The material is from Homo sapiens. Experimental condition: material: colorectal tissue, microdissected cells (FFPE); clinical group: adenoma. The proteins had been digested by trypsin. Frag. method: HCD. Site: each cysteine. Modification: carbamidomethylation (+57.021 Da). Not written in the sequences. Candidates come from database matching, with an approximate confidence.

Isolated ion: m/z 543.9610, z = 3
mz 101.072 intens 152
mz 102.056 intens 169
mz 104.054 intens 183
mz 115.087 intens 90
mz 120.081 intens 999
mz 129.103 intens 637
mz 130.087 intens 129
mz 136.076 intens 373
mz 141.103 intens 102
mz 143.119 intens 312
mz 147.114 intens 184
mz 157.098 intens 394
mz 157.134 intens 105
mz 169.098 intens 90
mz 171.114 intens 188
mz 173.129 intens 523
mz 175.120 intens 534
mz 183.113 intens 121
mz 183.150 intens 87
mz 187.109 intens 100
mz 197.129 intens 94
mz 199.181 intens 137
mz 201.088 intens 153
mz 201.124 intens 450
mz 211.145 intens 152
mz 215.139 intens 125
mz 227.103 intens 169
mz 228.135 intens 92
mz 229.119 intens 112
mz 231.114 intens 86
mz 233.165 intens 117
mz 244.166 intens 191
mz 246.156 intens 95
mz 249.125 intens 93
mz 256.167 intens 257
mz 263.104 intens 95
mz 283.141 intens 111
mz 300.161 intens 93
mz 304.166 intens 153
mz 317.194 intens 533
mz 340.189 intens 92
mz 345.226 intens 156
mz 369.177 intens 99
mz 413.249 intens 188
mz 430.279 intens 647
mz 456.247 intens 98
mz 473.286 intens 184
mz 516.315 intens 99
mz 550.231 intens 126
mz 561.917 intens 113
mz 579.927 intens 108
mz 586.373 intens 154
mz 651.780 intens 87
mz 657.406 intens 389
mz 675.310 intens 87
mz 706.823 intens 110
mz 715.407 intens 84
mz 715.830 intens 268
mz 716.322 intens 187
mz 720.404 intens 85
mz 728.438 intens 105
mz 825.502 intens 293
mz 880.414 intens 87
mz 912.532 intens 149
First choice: GVVAEFDSPANLIAAR - very high
Mods: none
Theoretical neutral mass: 1628.8522 Da
Source protein: ATP-binding cassette sub-family C member 3 (ABCC3, O15438)
Peak identities: 102.056: immonium E; 120.081: immonium F; 129.103: a2; 141.103: int. PA-CO; 143.119: int. VA-CO; 157.098: b2; 169.098: int. PA; 171.114: int. VA; 175.120: y1; 201.088: int. AE; 228.135: int. NL; 246.156: y2; 256.167: b3; 263.104: int. FD; 283.141: int. PAN; 317.194: y3; 413.249: y8 2+; 430.279: y4; 456.247: b5; 657.406: y6; 728.438: y7; 825.502: y8; 912.532: y9